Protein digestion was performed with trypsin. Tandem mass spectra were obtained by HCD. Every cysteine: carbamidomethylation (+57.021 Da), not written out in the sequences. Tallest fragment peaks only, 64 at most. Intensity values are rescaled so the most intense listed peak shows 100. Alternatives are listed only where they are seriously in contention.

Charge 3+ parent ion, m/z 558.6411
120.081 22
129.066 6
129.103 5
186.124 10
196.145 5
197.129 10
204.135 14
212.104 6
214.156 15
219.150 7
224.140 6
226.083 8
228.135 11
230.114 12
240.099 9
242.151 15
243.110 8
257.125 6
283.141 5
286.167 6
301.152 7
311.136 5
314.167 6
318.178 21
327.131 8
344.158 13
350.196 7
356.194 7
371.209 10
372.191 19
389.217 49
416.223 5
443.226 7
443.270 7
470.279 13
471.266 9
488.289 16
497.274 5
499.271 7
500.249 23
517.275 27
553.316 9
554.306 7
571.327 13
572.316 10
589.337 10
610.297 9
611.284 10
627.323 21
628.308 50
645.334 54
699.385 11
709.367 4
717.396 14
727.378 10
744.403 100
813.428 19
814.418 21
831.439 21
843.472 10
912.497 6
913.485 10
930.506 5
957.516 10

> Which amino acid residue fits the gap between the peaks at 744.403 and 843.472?
The match is valine (V): gap 99.069, residue mass 99.068.

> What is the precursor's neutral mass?
Neutral mass = 3 × (m/z − 1.00728) = 1672.901 Da.

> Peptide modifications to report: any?
Nope.

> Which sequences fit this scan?
QLFVTQNVVQQANGK - almost certain, 99%

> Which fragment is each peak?
y2 +GK	204.135
y3 +N	318.178
y5 +QA	517.275
y6 +Q	645.334
y7 +V	744.403
y8 +V	843.472
y9 +N	957.516
b2 +QL	242.151
b3 +F	389.217
b4 +V	488.289
b5 +T	589.337
b6 +Q	717.396
b7 +N	831.439
b8 +V	930.506
y1-H2O	129.103
y2-H2O	186.124
y3-NH3	301.152
y5-NH3	500.249
y6-NH3	628.308
y7-NH3	727.378
b2-H2O	224.140
b3-H2O	371.209
b3-NH3	372.191
b4-H2O	470.279
b4-NH3	471.266
b5-H2O	571.327
b6-H2O	699.385
b7-H2O	813.428
b7-NH3	814.418
b8-H2O	912.497
b8-NH3	913.485
a2	214.156
int(TQ-H2O)	212.104
int(VQ)	228.135
int(TQ)	230.114
int(QN)	243.110
int(QQ)	257.125
int(TQN)	344.158
int(VQQ)	356.194
int(VTQN)	443.226
F immonium	120.081

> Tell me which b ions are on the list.
b2, b3, b4, b5, b6, b7 and b8.